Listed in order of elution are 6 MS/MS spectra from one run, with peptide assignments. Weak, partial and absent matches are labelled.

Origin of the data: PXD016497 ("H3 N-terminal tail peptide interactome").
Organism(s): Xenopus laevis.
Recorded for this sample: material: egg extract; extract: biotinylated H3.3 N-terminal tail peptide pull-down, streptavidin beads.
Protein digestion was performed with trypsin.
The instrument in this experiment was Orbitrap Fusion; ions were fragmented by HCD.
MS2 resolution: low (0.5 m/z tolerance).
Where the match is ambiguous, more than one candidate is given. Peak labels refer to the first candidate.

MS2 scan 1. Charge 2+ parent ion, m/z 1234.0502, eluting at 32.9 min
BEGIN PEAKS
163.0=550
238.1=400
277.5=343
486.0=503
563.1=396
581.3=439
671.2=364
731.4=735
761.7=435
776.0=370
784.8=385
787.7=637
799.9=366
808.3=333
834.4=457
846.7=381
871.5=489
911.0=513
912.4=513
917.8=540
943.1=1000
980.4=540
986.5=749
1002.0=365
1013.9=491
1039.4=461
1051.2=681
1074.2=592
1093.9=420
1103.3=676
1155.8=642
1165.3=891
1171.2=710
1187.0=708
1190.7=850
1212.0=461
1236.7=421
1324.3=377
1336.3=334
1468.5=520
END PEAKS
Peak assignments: no assignments
Match: none found

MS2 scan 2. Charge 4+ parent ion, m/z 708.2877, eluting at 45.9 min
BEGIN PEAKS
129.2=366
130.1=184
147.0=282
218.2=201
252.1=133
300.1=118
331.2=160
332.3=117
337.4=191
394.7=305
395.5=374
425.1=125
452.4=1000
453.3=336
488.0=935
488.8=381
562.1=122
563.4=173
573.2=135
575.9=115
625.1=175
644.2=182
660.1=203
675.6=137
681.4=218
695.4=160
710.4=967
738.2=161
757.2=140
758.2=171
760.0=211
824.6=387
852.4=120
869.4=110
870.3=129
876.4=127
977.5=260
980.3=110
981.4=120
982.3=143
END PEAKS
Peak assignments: no assignments
Match: no confident match

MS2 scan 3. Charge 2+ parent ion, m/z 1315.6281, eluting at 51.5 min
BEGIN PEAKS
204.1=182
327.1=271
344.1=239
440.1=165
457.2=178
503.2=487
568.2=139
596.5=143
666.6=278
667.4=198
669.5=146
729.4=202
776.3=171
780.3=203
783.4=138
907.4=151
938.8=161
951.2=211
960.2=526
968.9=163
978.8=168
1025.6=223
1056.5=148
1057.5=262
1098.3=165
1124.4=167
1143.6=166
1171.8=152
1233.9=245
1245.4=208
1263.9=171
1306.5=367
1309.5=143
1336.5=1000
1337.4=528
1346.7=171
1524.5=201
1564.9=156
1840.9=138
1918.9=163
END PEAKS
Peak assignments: no assignments
Match: unidentified

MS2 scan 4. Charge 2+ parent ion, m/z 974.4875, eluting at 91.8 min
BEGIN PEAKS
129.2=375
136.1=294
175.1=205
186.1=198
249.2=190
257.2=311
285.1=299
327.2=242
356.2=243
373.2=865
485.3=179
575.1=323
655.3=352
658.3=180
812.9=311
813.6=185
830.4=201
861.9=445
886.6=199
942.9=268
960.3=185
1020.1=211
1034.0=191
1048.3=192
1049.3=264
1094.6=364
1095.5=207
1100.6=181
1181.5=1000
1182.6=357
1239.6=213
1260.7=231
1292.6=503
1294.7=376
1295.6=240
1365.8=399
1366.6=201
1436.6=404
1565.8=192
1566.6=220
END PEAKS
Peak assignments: no assignments
Match: not identified

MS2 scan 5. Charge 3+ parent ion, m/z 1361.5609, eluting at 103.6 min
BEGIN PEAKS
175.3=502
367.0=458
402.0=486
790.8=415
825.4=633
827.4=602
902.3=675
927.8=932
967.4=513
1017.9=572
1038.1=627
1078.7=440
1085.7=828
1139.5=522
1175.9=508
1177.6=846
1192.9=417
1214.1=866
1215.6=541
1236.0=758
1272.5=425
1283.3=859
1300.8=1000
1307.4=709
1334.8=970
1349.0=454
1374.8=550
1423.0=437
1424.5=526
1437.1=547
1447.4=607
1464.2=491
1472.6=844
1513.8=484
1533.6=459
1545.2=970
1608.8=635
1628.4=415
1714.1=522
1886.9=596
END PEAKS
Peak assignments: no assignments
Match: no reliable match

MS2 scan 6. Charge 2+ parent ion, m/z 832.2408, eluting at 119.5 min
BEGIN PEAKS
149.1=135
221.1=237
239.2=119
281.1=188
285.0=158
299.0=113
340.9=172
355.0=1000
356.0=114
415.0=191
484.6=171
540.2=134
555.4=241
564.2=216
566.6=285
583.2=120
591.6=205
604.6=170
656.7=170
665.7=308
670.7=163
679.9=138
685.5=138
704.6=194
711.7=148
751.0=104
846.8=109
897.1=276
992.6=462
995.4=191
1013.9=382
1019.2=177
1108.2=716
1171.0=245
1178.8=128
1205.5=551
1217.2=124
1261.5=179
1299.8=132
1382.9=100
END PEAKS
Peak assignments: no assignments
Match: no peptide assigned